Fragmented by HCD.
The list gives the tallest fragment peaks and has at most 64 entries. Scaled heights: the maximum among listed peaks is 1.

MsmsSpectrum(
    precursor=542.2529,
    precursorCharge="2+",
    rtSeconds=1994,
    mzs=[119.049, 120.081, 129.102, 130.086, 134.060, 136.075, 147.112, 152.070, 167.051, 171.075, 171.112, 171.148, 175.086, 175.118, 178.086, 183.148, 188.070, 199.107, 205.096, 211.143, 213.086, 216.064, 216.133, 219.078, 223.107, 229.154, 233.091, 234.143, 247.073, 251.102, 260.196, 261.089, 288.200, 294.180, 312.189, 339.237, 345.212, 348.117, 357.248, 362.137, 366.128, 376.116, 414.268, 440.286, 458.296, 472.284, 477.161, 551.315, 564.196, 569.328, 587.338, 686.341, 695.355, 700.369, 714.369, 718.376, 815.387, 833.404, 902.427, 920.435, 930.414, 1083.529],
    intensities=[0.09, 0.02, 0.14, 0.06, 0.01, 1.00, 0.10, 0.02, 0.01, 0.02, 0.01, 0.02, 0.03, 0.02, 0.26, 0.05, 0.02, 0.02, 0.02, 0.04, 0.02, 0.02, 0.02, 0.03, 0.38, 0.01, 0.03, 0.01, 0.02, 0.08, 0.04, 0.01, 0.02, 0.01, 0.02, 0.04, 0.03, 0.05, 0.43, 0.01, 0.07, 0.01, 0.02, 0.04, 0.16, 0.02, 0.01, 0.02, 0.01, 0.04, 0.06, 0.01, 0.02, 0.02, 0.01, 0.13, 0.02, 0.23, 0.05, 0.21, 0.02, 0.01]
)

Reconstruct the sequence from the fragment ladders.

The 2+ precursor ion, m/z 542.2529, has neutral mass 1082.491 Da.

y-ion series, C-terminus onward, starting at 19.018 (water plus a proton):
y1 147.112: +128.094 = K
y2 260.196: +113.084 = L/I
y3 357.248: +97.052 = P
y4 458.296: +101.048 = T
y5 587.338: +129.042 = E
y6 718.376: +131.038 = M
y7 833.404: +115.028 = D
y8 920.435: +87.031 = S
MH+ - last y ion: 163.06 = Y

b-ion series, N-terminus onward, starting at 1.007 (a proton):
b2 251.102: +250.095 = a gap that could be S + Y
b3 366.128: +115.026 = D

The matched sequence, YSDMETPLK, has a theoretical mass of 1082.495 Da. Caveat: nothing in these steps tells L from I.

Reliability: high
Labelled peaks:
136.075  Imm-Y
357.248  y_3
223.107  a_2
833.404  y_7
920.435  y_8
458.296  y_4
129.102  y_1-H2O
718.376  y_6
147.112  y_1
251.102  b_2
366.128  b_3
130.086  y_1-NH3
587.338  y_5
183.148  internal PL-CO
348.117  b_3-H2O
902.427  y_8-H2O
211.143  internal PL
569.328  y_5-H2O
260.196  y_2
339.237  y_3-H2O
440.286  y_4-H2O
233.091  b_2-H2O
219.078  internal DM-CO
815.387  y_7-H2O
700.369  y_6-H2O
199.107  internal TP
247.073  internal DM
312.189  internal TPL
261.089  internal ME
376.116  internal DME
294.180  internal TPL-H2O
362.137  internal MET
477.161  internal DMET
171.112  internal TP-CO